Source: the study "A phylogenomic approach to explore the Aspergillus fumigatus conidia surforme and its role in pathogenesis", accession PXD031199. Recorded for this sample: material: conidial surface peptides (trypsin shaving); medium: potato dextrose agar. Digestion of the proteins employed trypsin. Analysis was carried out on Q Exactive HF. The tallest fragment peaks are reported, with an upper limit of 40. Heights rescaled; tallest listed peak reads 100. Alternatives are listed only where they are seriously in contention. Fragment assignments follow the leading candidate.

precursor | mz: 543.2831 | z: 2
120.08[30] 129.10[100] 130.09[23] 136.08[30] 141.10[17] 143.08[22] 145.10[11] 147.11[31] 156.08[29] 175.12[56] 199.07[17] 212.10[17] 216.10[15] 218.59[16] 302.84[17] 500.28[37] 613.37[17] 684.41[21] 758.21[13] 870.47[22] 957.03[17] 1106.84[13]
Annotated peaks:
y1 +R 175.12
y4 +PVE 500.28
y5 +L 613.37
y6 +A 684.41
y8 +GE 870.47
b2 +NT 216.10
b2-NH3 199.07
Possible sequences: {"NTGEALPVER": 0.50, "NTGEAIPVER": 0.50}